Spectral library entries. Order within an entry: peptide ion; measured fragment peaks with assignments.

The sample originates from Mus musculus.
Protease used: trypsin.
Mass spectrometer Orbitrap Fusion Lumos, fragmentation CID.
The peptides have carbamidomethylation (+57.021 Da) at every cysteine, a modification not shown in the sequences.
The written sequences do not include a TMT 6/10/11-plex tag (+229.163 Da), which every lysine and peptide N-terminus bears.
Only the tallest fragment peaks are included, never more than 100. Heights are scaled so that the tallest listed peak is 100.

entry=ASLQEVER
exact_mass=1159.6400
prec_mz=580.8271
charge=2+
- 1019.585 6%
- 1006.503 33%
- 1005.558 32%
- 1004.593 31%
- 1003.550 60%
- 1002.604 40%
- 986.521 87% b(7)
- 985.587 6%
- 958.587 5%
- 931.450 29%
- 861.475 8%
- 860.455 30% y(7)
- 858.469 6%
- 857.520 38% b(6)
- 823.395 5%
- 813.565 4%
- 793.601 12%
- 792.485 6%
- 791.367 5%
- 784.612 4%
- 783.676 7%
- 774.351 5%
- 773.415 12% y(6)
- 759.351 16%
- 758.417 100% b(5)
- 747.325 5%
- 730.402 10%
- 721.580 5%
- 708.058 7%
- 705.434 7%
- 679.704 5%
- 671.206 6%
- 660.259 9%
- 643.411 5%
- 633.388 9%
- 629.381 30% b(4)
- 621.868 5%
- 618.575 7%
- 617.379 5%
- 601.551 12%
- 600.278 6%
- 598.664 5%
- 574.866 21%
- 572.071 98%
- 571.137 9%
- 569.930 16%
- 568.699 27%
- 566.697 13%
- 566.024 14%
- 564.430 27%
- 563.287 13%
- 562.641 18%
- 561.491 8%
- 560.586 10%
- 559.882 47%
- 559.003 19%
- 557.631 9%
- 556.697 5%
- 555.480 4%
- 554.416 9%
- 553.536 14%
- 552.330 5%
- 550.519 6%
- 549.171 6%
- 548.286 17%
- 546.394 10%
- 545.515 10%
- 544.454 4%
- 542.182 8%
- 540.239 7%
- 538.153 8%
- 536.030 9%
- 532.344 9%
- 531.398 8%
- 530.461 5%
- 521.229 5%
- 517.523 5%
- 516.420 4%
- 505.141 6%
- 501.330 27% b(3)
- 498.415 4%
- 488.843 5%
- 475.128 6%
- 473.314 7% a(3)
- 459.554 7%
- 452.242 7%
- 450.062 5%
- 403.239 39% y(3)
- 388.268 11%
- 386.198 5% y(3)-NH3
- 379.755 12%
- 376.243 17%
- 360.261 5%
- 315.255 8%
- 301.206 21% b(1)
- 287.070 5%
- 273.154 9%
- 269.123 6%
- 230.178 26%
- 175.075 21%
$$$$
Confidence: very strong